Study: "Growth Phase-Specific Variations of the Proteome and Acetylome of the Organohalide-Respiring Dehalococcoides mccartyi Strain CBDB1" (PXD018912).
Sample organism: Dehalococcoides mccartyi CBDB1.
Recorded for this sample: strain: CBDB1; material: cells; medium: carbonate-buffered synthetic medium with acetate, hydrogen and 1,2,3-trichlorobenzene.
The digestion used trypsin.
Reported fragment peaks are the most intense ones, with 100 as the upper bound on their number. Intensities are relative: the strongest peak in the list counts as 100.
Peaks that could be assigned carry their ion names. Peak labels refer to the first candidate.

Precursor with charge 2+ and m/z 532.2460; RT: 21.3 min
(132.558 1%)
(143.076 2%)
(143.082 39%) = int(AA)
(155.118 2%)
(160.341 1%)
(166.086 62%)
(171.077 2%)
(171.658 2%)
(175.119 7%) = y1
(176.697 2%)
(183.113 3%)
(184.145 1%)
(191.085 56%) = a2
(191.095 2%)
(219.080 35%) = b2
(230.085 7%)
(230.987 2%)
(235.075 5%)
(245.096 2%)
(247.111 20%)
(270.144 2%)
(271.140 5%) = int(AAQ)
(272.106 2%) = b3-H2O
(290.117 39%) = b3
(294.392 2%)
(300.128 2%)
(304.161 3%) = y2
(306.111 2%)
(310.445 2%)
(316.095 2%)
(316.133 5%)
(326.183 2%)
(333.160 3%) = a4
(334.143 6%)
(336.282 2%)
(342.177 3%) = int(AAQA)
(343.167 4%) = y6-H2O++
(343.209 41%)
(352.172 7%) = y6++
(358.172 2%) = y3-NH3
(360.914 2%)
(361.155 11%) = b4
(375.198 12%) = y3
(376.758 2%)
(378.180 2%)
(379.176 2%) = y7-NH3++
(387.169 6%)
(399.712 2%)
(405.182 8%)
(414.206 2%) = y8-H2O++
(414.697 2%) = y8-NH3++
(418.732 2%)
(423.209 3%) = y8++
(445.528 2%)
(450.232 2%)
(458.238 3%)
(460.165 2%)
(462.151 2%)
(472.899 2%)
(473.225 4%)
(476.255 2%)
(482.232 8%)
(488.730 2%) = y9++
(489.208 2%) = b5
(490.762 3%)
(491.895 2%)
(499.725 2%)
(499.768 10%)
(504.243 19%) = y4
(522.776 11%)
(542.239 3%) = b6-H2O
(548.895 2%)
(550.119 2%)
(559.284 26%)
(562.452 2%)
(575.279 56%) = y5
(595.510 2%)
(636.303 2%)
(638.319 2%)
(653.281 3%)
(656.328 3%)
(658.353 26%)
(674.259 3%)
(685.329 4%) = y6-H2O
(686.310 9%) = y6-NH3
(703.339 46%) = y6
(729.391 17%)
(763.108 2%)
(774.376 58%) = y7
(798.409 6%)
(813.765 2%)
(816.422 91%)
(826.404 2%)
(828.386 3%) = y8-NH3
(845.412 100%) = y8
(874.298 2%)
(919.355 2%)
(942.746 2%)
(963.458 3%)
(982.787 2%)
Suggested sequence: SMAAQAEAER
Probability correct: 99%
Molecular formula: C41H70N14O17S
Mass error: +1.0 ppm
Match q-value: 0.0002
Source protein: SPFH domain protein (cbdbA831, A0A916KMH1)
Residues: 176-185
Protein's organism: Dehalococcoides mccartyi
Measured neutral mass: 1062.477 Da